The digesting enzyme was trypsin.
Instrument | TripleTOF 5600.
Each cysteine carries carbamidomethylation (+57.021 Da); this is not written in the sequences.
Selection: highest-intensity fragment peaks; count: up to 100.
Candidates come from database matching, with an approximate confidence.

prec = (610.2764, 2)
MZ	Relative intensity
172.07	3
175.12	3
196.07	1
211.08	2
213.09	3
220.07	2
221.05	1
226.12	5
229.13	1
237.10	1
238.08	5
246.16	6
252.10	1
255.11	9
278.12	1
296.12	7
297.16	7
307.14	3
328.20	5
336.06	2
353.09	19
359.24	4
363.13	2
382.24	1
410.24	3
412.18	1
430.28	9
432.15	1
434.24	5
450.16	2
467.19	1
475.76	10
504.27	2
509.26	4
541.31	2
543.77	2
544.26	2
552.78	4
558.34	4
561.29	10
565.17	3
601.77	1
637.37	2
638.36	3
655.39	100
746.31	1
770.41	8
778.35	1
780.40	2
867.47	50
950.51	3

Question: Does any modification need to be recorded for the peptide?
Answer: Yes. What should be reported: phosphorylation on T3.

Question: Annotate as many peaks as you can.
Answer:
- b2+, 172.07
- y1+, 175.12
- internal-PD, 213.09
- internal-PQ, 226.12
- y2-NH3+, 229.13
- y2+, 246.16
- b3-H3PO4+, 255.11
- internal-PQA, 297.16
- y6++, 328.20
- b3-NH3+, 336.06
- b3+, 353.09
- y3+, 359.24
- internal-PQAI, 410.24
- internal-DPQA, 412.18
- y4+, 430.28
- y8++, 434.24
- b5-H3PO4+, 467.19
- y9-H3PO4++, 475.76
- y10-H3PO4++, 504.27
- y5-NH3+, 541.31
- y5+, 558.34
- p-H3PO4++, 561.29
- b5+, 565.17
- y6-NH3+, 638.36
- y6+, 655.39
- y7+, 770.41
- y8+, 867.47
- y9-H3PO4+, 950.51

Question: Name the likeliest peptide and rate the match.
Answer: NGT(ph)PDPQAIAR
Est. probability: 0.99
Other contenders: none close

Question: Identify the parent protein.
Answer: Pumilio homolog 1 (APUM1, Q9ZW07), residues 259 to 269; the same sequence is also encoded elsewhere (other genes: 8).

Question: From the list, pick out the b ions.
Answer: b2, b3 and b5.